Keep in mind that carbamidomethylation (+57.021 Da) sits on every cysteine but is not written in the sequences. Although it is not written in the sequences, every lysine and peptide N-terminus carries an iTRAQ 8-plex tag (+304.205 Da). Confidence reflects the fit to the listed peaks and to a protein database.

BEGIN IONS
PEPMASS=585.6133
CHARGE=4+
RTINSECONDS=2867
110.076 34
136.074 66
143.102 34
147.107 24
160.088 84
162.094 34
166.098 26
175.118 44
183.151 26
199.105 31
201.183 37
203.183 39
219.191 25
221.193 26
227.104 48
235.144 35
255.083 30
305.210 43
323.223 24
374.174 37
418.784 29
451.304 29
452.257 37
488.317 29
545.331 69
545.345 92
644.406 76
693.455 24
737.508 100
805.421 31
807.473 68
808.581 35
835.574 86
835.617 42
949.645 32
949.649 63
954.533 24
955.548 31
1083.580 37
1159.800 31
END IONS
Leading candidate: KVLPIPEFYVGSILR (firm)
Bond coverage: 10 of 14; Observed mass: 2338.424 Da; Residues the ladder does not order: V2-L3, P4-I5, S12-L14
Peaks accounted for: 175.118 y1, 488.317 y4, 545.345 y5, 644.406 y6, 807.473 y7, 954.533 y8, 1083.580 y9, 737.508 b1, 949.649 b3, 1159.800 b5, 693.455 b7^2, 808.581 a2, 199.105 internal PE-28, 227.104 internal PE, 136.074 immonium Y, 305.210 whole tag

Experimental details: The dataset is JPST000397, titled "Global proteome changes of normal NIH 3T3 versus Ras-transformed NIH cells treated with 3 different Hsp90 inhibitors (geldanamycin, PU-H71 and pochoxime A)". The sample was sourced from Mus musculus. Conditions of this sample: material: cultured fibroblast cells; time: 24 h treatment; medium: DMEM with 10% fetal bovine serum; mixed in run: normal NIH-3T3 and Ras-transformed NIH-3T3 cells treated with vehicle (DMSO), geldanamycin, PU-H71 or pochoxime A. The proteins underwent trypsin digestion. Instrument of acquisition: TripleTOF 5600.